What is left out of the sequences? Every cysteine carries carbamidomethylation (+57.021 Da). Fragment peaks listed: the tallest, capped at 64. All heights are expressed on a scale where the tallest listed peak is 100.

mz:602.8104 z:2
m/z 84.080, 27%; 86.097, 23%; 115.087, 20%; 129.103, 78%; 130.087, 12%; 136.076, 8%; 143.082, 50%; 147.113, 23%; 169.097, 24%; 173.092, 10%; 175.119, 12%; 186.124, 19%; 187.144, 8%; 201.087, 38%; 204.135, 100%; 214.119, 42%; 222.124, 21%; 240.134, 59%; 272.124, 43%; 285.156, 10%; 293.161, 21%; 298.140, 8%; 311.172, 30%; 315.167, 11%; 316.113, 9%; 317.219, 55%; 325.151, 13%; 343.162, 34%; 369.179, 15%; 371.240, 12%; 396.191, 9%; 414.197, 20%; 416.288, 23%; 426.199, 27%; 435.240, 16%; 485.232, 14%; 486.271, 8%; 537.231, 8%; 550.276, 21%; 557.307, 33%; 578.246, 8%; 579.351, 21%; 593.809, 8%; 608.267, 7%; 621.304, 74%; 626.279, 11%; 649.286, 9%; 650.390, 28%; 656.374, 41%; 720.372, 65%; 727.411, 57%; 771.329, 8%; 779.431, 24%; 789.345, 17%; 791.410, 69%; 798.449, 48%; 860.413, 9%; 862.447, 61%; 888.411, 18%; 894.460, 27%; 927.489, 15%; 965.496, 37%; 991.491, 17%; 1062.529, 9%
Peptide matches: {"AAAEAAVADM(+15.99)LR": 0.90}
Modifications: oxidation on M10
Molecular formula: C49H85N15O18S
Calculated mass: 1203.5918 Da
Mass error: +12.0 ppm
Share of listed intensity explained: 49%
Neutral mass: 1203.606 Da
Fragment ions: 86.10: L/I immonium | 115.09: a2+ | 143.08: b2+ | 175.12: y1+ | 186.12: a3+ | 214.12: b3+ | 272.12: int. AAE | 315.17: a4+ | 325.15: b4-H2O+ | 343.16: b4+ | 371.24: y3-CH4SO+ | 396.19: b5-H2O+ | 414.20: b5+ | 435.24: y3+ | 485.23: b6+ | 486.27: y4-CH4SO+ | 557.31: y5-CH4SO+ | 621.30: y5+ | 656.37: y6-CH4SO+ | 720.37: y6+ | 727.41: y7-CH4SO+ | 791.41: y7+ | 798.45: y8-CH4SO+ | 862.45: y8+ | 927.49: y9-CH4SO+ | 991.49: y9+ | 1062.53: y10+

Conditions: The material is from Sordaria macrospora. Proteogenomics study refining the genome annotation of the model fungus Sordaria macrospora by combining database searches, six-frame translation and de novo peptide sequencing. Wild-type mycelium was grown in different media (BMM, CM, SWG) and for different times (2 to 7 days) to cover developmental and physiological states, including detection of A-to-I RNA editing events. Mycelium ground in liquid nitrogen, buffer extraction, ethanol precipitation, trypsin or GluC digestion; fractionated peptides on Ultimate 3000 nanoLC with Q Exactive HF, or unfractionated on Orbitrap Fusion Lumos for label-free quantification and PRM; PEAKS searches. Experimental condition: strain: R19027 (wild type); genotype: wild type; genome: PRJNA391581; material: mycelium; time: 7 days; medium: BMM liquid medium; method: trypsin digestion, pH 8. Digestion protease: trypsin.